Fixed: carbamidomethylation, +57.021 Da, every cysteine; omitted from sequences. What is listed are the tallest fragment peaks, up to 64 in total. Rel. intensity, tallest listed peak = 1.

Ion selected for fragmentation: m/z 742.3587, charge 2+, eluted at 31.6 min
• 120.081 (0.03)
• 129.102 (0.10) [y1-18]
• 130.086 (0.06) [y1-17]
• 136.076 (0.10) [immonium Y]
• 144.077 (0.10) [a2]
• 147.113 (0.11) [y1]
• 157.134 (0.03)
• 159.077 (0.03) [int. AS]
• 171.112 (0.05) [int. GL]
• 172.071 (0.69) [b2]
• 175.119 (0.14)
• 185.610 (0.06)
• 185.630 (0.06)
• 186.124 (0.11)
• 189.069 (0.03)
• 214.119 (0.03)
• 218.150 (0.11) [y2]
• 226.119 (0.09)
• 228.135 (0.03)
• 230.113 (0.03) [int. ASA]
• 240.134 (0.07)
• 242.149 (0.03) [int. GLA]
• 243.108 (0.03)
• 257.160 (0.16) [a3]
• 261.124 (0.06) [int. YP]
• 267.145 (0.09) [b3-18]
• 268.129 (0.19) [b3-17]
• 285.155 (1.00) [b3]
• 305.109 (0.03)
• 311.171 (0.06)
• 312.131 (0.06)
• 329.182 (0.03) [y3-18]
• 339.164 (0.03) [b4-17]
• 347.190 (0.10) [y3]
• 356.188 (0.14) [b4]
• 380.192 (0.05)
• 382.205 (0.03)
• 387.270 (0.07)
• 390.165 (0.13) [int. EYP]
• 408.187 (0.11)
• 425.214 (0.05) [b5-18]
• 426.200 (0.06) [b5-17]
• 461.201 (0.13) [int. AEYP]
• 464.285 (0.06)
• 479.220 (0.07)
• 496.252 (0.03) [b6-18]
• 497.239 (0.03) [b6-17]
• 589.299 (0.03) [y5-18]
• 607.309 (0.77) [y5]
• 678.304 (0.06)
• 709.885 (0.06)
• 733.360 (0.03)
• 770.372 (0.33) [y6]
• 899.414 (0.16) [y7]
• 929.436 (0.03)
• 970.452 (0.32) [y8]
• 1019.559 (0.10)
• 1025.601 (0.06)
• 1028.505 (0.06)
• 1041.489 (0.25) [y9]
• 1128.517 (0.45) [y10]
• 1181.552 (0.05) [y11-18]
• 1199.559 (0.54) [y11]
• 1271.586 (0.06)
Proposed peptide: NGLASAAEYPYEAK 99%
Molecular formula: C66H98N16O23
Mass error: +2.5 ppm
Bonds covered: 11 of 13
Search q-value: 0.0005
Measured neutral mass: 1482.703 Da
Stretches of unproven order: N1-G2, P10-Y11

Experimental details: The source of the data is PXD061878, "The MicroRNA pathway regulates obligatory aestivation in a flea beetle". Sample source (organism): Psylliodes chrysocephalus. The sample: material: whole body, adult females (pool of 4). Digestion protease: trypsin. Acquisition details: instrument Q Exactive, fragmentation HCD.